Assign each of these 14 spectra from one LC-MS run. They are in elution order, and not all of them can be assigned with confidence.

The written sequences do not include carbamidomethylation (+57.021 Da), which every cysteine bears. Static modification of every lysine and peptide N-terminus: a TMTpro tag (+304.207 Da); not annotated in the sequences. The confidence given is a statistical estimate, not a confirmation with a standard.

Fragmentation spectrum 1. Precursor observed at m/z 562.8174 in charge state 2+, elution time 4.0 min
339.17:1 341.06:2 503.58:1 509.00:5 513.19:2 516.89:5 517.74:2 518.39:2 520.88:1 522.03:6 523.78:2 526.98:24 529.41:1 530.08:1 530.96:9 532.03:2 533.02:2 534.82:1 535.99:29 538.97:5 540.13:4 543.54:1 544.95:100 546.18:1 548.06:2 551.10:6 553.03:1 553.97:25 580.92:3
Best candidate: no peptide assigned
Observed mass: 1123.620 Da

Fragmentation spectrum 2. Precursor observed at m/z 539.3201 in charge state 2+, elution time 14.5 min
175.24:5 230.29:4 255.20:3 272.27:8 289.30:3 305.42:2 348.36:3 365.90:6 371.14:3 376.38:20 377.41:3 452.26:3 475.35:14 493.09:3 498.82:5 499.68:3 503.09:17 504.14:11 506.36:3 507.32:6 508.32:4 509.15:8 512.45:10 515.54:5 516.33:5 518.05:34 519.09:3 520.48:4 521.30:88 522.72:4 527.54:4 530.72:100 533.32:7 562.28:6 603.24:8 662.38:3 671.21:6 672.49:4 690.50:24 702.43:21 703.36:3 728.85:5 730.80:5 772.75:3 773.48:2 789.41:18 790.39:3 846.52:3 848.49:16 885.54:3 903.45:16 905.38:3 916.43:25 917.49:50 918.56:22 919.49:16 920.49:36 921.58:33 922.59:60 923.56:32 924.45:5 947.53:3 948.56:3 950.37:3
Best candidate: AVSQVNR (high)
Calculated monoisotopic mass: 1076.6263 Da
Mass error: -0.6 ppm
Explained intensity: 32%
Bond coverage: 6 of 6
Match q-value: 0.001
Protein: FGGY carbohydrate kinase domain-containing protein (FGGY, Q96C11)
Species: Homo sapiens
Observed mass: 1076.626 Da
Fragment annotation: 175.24 is y1 +R, 289.30 is y2 +N, 516.33 is y4 +QV, 603.24 is y5 +S, 702.43 is y6 +V, 376.38 is b1 +A, 475.35 is b2 +V, 562.28 is b3 +S, 690.50 is b4 +Q, 789.41 is b5 +V, 903.45 is b6 +N, 272.27 is y2-NH3, 371.14 is y3-NH3, 672.49 is b4-H2O, 885.54 is b6-H2O, 348.36 is a1, 530.72 is p-H2O^2+, 377.41 is b1 isotope, 703.36 is y6 isotope, 790.39 is b5 isotope

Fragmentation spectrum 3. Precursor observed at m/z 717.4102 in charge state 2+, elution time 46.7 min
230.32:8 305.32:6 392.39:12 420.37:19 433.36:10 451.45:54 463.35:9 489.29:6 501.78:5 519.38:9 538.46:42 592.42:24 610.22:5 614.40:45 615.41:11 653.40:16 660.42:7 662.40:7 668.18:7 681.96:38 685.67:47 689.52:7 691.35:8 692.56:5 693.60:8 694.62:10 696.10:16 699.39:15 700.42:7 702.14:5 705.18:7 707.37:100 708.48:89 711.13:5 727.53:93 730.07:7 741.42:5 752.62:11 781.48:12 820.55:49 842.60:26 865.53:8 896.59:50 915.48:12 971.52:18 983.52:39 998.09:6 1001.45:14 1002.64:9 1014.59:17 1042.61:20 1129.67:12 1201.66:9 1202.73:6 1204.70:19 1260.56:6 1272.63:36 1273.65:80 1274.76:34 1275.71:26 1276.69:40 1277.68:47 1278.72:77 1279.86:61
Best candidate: SAEDIYK (high)
Calculated monoisotopic mass: 1432.8059 Da
Mass error: -0.0 ppm
Explained intensity: 34%
Bond coverage: 6 of 6
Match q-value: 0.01
Protein: Probable C-mannosyltransferase DPY19L4 (DPY19L4, Q7Z388)
Species: Homo sapiens
Observed mass: 1432.806 Da
Fragment annotation: 451.45 is y1 +K, 614.40 is y2 +Y, 727.53 is y3 +I, 842.60 is y4 +D, 971.52 is y5 +E, 1042.61 is y6 +A, 392.39 is b1 +S, 463.35 is b2 +A, 592.42 is b3 +E, 707.37 is b4 +D, 820.55 is b5 +I, 983.52 is b6 +Y, 433.36 is y1-H2O, 689.52 is b4-H2O, 615.41 is y2 isotope

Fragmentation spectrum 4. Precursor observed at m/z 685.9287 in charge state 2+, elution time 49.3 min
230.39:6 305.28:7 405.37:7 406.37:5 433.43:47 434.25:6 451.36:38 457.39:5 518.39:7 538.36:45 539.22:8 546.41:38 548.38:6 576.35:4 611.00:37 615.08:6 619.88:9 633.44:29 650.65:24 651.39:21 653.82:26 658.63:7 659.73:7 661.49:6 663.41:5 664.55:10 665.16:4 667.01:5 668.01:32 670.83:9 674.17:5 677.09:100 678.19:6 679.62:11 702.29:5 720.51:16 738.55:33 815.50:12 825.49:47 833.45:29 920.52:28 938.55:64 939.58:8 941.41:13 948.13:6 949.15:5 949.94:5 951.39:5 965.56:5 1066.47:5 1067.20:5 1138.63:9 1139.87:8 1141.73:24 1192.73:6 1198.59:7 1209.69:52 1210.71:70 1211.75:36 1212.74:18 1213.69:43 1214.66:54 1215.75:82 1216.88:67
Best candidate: QLSSLSK (high)
Calculated monoisotopic mass: 1369.8426 Da
Mass error: +0.2 ppm
Explained intensity: 43%
Bond coverage: 6 of 6
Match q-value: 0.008
Observed mass: 1369.843 Da
Fragment annotation: 451.36 is y1 +K, 538.36 is y2 +S, 651.39 is y3 +L, 738.55 is y4 +S, 825.49 is y5 +S, 938.55 is y6 +L, 433.43 is b1 +Q, 546.41 is b2 +L, 633.44 is b3 +S, 833.45 is b5 +SL, 920.52 is b6 +S, 815.50 is b5-H2O, 405.37 is a1, 518.39 is a2, 720.51 is b4 or y4-H2O, 677.09 is p-H2O^2+, 539.22 is y2 isotope, 939.58 is y6 isotope

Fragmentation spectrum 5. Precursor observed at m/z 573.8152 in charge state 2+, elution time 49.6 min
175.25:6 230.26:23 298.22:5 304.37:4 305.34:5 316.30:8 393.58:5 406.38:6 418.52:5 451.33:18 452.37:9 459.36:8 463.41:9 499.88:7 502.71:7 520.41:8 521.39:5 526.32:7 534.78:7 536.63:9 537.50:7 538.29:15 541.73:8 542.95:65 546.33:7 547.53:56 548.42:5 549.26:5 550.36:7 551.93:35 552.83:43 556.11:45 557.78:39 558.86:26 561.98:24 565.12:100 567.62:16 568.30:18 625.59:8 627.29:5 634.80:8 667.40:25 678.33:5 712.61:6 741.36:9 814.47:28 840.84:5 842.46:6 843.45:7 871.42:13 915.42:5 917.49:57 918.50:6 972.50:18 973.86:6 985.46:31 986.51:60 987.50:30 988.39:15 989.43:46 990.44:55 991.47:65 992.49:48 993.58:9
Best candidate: TNFFGTR (moderate)
Observed mass: 1145.616 Da
Fragment annotation: 175.25 is y1 +R, 627.29 is y5, 741.36 is y6 +N, 406.38 is b1 +T, 520.41 is b2 +N, 667.40 is b3 +F, 814.47 is b4 +F, 871.42 is b5 +G, 972.50 is b6 +T, 316.30 is y3-NH3, 843.45 is a5, 565.12 is p-H2O^2+

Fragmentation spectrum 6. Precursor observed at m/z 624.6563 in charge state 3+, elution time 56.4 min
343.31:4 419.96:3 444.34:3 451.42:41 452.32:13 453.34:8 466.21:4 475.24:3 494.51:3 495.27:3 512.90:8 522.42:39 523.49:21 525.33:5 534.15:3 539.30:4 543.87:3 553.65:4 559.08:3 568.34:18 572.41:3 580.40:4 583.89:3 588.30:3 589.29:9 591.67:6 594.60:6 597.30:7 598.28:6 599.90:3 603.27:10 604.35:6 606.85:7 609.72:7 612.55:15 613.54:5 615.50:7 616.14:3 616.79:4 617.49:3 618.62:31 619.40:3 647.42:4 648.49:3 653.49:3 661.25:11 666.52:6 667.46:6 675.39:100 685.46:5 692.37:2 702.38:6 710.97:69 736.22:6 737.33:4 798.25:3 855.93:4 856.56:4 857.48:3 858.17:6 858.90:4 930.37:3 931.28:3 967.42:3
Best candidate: none found
Observed mass: 1870.947 Da

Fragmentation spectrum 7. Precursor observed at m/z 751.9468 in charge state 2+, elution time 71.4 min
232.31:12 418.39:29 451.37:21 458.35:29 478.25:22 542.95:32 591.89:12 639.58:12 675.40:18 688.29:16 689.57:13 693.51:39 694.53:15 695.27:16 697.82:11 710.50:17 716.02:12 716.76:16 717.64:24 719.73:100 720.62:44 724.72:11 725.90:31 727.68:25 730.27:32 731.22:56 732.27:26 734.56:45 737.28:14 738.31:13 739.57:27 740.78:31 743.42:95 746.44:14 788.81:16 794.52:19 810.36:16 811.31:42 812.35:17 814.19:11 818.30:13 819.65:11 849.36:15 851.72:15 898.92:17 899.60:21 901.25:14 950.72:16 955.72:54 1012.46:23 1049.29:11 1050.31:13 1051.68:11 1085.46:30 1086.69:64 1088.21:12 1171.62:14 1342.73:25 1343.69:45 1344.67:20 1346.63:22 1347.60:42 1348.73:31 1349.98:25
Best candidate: none found
Observed mass: 1501.879 Da

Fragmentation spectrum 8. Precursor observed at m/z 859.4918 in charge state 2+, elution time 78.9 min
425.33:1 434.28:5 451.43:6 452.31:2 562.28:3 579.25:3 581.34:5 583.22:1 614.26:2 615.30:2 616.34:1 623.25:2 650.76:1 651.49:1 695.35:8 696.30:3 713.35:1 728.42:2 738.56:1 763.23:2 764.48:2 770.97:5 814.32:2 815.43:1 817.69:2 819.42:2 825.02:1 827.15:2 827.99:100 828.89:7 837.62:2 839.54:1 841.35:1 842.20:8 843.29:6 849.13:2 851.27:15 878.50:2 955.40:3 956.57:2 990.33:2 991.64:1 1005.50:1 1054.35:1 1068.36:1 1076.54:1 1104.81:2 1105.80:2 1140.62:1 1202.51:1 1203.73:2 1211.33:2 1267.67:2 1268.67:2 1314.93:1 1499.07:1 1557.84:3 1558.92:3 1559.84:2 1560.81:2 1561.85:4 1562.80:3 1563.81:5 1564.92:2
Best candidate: FM[+15.9949]ELNLAQK (moderate)
Observed mass: 1716.969 Da
Fragment annotation: 451.43 is y1 +K, 579.25 is y2 +Q, 955.40 is b5, 434.28 is y1-NH3, 562.28 is y2-NH3, 581.34 is b2-H2O, 851.27 is p-NH3^2+, 956.57 is b5 isotope

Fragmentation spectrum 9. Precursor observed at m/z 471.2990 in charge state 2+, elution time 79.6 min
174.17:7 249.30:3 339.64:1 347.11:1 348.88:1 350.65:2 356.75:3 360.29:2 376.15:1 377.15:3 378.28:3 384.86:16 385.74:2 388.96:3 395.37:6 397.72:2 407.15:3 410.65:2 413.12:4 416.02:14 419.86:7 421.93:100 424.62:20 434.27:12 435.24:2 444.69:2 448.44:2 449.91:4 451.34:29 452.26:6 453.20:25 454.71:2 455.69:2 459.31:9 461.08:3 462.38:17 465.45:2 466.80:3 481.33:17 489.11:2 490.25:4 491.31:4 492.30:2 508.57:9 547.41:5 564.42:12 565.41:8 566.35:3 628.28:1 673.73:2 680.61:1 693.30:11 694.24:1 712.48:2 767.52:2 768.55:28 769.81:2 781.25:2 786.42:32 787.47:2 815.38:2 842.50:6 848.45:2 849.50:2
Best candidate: no confident match
Observed mass: 940.583 Da

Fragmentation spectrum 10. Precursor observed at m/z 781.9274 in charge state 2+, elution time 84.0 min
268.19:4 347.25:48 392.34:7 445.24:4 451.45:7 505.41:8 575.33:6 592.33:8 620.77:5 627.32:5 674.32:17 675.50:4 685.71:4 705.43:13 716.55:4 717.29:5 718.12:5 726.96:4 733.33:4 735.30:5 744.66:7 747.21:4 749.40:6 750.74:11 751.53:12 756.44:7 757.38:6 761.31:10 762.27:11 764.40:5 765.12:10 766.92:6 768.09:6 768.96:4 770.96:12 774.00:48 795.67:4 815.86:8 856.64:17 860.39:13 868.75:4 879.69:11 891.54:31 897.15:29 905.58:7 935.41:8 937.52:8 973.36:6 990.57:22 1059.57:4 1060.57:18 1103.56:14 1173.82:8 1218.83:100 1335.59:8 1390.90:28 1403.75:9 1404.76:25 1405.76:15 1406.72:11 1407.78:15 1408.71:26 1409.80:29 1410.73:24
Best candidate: no peptide assigned
Observed mass: 1561.840 Da

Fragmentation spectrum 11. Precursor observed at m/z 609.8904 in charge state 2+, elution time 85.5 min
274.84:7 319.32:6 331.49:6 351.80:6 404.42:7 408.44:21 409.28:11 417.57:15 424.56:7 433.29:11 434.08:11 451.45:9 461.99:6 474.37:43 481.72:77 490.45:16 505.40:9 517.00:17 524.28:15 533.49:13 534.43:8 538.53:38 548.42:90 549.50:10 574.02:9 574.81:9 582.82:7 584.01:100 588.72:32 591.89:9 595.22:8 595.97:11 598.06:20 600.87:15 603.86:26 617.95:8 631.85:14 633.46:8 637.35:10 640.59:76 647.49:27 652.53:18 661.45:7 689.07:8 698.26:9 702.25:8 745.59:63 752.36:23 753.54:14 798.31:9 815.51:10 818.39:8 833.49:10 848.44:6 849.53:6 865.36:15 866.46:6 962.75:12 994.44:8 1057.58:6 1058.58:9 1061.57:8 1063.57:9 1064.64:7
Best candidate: none found
Observed mass: 1217.766 Da

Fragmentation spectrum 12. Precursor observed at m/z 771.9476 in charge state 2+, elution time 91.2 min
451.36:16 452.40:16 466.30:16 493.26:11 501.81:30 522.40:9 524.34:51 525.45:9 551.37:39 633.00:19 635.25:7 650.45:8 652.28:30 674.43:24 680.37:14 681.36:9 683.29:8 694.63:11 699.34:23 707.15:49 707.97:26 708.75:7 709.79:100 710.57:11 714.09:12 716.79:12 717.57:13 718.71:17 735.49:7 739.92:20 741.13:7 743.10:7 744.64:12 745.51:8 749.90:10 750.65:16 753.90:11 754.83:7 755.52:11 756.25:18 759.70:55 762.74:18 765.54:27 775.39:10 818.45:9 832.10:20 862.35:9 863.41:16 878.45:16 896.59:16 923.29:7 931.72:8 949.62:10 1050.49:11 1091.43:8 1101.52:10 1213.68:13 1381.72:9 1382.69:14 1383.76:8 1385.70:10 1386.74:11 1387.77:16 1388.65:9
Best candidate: none found
Observed mass: 1541.881 Da

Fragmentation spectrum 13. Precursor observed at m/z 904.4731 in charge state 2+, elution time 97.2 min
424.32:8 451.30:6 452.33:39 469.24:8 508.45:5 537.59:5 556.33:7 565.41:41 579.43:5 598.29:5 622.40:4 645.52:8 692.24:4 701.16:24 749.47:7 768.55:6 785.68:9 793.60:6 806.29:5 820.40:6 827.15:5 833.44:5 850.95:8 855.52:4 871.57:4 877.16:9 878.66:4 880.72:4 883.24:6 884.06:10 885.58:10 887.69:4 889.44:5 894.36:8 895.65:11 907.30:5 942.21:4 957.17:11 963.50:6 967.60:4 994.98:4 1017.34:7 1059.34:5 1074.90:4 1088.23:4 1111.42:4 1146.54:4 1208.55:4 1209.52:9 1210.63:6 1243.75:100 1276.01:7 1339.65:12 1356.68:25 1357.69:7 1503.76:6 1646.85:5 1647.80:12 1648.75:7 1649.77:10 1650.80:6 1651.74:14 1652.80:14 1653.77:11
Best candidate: FLPSYQAVEYMR (high)
Calculated monoisotopic mass: 1806.9299 Da
Mass error: +0.9 ppm
Explained intensity: 44%
Bond coverage: 6 of 11
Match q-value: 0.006
Protein: N(4)-(beta-N-acetylglucosaminyl)-L-asparaginase (AGA, P20933)
Species: Homo sapiens
Observed mass: 1806.932 Da
Fragment annotation: 469.24 is y3 +YMR, 598.29 is y4 +E, 1146.54 is y9, 1243.75 is y10 +P, 622.40 is y10^2+, 1356.68 is y11 +L, 452.33 is b1 +F, 565.41 is b2 +L, 749.47 is b4 +PS, 451.30 is y3-H2O, 424.32 is a1, 1339.65 is y11-NH3 or b9, 895.65 is p-H2O^2+, 1357.69 is y11 isotope

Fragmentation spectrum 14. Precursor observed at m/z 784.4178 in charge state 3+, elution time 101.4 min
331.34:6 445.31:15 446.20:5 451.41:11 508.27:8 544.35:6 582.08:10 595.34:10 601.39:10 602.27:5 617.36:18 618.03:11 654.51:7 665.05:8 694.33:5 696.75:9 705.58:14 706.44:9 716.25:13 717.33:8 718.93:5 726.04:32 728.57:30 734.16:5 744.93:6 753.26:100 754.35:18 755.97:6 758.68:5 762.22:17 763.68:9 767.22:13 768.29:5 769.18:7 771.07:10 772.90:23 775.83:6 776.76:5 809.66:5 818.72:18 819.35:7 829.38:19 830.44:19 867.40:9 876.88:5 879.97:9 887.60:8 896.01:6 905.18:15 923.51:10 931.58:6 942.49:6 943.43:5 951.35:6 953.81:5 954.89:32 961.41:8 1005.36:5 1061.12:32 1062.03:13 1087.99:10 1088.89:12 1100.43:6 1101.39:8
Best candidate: MVSMPQTTAGTILDGVNVGR (high)
Calculated monoisotopic mass: 2350.2309 Da
Mass error: +0.3 ppm
Explained intensity: 35%
Bond coverage: 9 of 19
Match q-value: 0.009
Protein: Supervillin (SVIL, O95425)
Species: Homo sapiens
Observed mass: 2350.232 Da
Fragment annotation: 445.31 is y4, 544.35 is y5 +V, 601.39 is y6 +G, 716.25 is y7 +D, 829.38 is y8 +L, 942.49 is y9 +I, 1100.43 is y11 +GT, 753.26 is b4, 705.58 is b11^2+, 762.22 is b12^2+ +I, 818.72 is b13^2+ +L, 1088.89 is b19^2+, 961.41 is b6-NH3, 446.20 is y4 isotope, 754.35 is b4 isotope, 943.43 is y9 isotope

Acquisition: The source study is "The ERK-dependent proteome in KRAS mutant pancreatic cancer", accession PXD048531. The specimen is from Homo sapiens. The study maps ERK-dependent protein and phosphosite changes in KRAS mutant pancreatic cancer cell lines treated with the selective ERK1/2 inhibitor SCH772984 or DMSO for 1 and 24 h. Each cell line forms one TMTpro 16-plex set (quadruplicates per condition and time), fractionated by high-pH reversed phase and analysed for global proteome and Fe-NTA/TiO2-enriched phosphoproteome. Urea lysis, reduction/alkylation, LysC/trypsin digestion, TMTpro 16-plex labelling, high-pH RP fractionation (24 proteome fractions; Fe-NTA then TiO2 phosphoenrichment), nanoLC C18 120 min on Orbitrap Fusion Lumos, SPS-MS3 for proteome, HCD MS2 for phosphoproteome. Sample details: material: cultured cells; health: pancreatic ductal adenocarcinoma (KRAS mutant); extract: total peptides (global proteome); multiplexed conditions: SCH772984 1 uM vs vehicle (DMSO), 1 h and 24 h; fraction: 16. Digestion enzyme: trypsin. Instrument = Orbitrap Fusion Lumos; fragmentation = CID. Fragment tolerance: 0.5 m/z.